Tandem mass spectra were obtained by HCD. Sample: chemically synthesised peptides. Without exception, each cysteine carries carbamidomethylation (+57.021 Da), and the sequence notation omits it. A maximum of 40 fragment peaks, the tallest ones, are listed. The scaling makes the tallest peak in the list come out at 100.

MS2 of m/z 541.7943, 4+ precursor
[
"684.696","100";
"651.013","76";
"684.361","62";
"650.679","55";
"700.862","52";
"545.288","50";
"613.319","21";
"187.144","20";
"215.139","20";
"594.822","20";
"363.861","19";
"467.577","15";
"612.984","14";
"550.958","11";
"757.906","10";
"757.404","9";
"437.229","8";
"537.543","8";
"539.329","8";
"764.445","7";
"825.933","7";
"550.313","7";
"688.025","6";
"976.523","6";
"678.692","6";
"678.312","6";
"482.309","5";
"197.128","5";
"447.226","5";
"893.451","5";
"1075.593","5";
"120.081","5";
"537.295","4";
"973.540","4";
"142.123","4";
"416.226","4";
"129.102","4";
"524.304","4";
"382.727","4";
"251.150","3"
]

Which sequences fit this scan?
ITLWHIPDVPVSKFDGSPR [99%]

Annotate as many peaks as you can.
120.08 Imm-F
187.14 a2
197.13 b2-H2O
215.14 b2
251.15 internal HI
363.86 y10³⁺
382.73 b6²⁺
416.23 y4
437.23 internal LWH
447.23 y8²⁺
467.58 y13³⁺
537.30 precursor-H2O⁴⁺
537.54 precursor-H2O⁴⁺ iso1
545.29 y10²⁺
550.31 internal LWHI
550.96 y15³⁺
594.82 y11²⁺
612.98 y16³⁺
613.32 y16³⁺ iso1
650.68 y17³⁺
651.01 y17³⁺ iso1
684.36 y18³⁺
684.70 y18³⁺ iso1
700.86 y13²⁺
757.40 y14²⁺
757.91 y14²⁺ iso1
764.45 b6
825.93 y15²⁺
893.45 y8
976.52 b8
1075.59 b9

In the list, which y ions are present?
y4, y8, y10, y11, y13, y14, y15, y16, y17 and y18.